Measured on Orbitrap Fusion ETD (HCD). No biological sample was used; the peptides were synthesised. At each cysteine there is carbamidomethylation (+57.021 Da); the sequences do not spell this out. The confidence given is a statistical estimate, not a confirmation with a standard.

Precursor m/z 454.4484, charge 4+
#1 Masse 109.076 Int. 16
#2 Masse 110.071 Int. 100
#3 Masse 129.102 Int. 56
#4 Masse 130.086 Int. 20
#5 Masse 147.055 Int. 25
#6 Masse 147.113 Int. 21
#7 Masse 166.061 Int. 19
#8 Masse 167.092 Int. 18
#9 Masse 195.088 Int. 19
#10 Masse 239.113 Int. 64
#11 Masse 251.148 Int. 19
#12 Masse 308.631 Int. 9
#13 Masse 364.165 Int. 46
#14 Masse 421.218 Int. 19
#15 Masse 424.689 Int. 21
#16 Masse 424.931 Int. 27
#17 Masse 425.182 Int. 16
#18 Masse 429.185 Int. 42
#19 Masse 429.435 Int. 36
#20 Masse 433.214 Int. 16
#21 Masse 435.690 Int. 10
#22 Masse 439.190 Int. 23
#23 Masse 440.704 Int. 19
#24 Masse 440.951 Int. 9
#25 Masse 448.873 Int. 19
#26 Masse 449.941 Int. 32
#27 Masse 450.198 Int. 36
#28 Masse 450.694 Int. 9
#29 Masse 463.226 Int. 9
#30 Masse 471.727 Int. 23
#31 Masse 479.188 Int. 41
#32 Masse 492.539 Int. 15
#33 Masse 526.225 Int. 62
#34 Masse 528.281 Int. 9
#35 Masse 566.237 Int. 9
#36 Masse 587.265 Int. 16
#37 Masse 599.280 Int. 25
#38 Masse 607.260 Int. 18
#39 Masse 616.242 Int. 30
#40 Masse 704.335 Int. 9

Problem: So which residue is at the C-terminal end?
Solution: K = lysine.

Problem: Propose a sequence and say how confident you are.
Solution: {"THTGERPYPCHDCGK": "99%"}

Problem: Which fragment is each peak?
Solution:
110.071 → imm. H
239.113 → b2
526.225 → b5
129.102 → y1-H2O
364.165 → y3
429.185 → y14 4+
479.188 → y4
450.198 → p-NH3 4+
429.435 → y14 4+ isotope
449.941 → p-H2O 4+
616.242 → y5
471.727 → b8 2+
147.113 → y1
130.086 → y1-NH3
425.182 → int HTGE
492.539 → y12 3+
308.631 → y5 2+
463.226 → b8-NH3 2+